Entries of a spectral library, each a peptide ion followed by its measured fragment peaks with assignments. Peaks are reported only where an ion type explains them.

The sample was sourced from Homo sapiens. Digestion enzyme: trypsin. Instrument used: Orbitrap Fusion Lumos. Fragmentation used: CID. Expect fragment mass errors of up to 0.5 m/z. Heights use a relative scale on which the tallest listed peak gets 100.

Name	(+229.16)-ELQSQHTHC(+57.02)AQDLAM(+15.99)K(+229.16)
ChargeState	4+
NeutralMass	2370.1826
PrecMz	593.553
Peak|ProductMz|Abundance %|Ion
1|262.18|4|y2²⁺
2|297.72|6|y3²⁺
3|354.28|2|y4²⁺
4|376.26|14|y1
5|377.27|1|y1+i
6|523.40|32|y2
7|524.36|3|y2+i
8|555.73|100|b12³⁺
9|617.15|36|b14³⁺
10|711.49|4|b10²⁺
11|775.59|6|b11²⁺
12|833.08|25|b12²⁺
13|889.66|16|b13²⁺
14|925.15|10|b14²⁺
//
ID confidence: 99%

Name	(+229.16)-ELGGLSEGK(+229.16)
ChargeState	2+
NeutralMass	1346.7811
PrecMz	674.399
Peak|ProductMz|Abundance %|Ion
1|331.25|16|a1
2|359.28|58|b1
3|376.31|61|y1
4|433.33|62|y2
5|444.31|12|a2
6|472.32|36|b2
7|529.35|23|b3
8|562.34|17|y3
9|586.38|35|b4
10|649.46|44|y4
11|665.46|100|precursor-H2O²⁺
12|699.50|33|b5
13|762.50|17|y5
14|786.52|17|b6
15|819.53|24|y6
16|859.53|22|y7-NH3
17|876.58|80|y7
18|915.58|49|b7
19|972.65|58|b8
20|989.63|67|y8
21|990.60|39|y8+i
//
ID confidence: 99%

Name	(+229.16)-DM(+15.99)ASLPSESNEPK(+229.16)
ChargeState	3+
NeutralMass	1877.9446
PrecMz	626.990
Peak|ProductMz|Abundance %|Ion
1|376.32|2|y1
2|402.49|2|y5²⁺
3|430.94|2|b6²⁺
4|473.40|65|y2
5|530.03|5|b8-H2O²⁺
6|539.09|3|b8²⁺
7|559.14|14|y8²⁺
8|582.27|2|b9²⁺
9|602.40|5|y3
10|615.73|23|y9²⁺
11|704.29|100|b11²⁺
12|716.46|3|y4
13|717.49|1|y4+i
14|763.45|32|b5
15|764.47|20|b5+i
16|786.52|3|y5-NH3
17|787.45|2|y5-NH3+i
18|1163.57|1|b9
//
ID confidence: 99%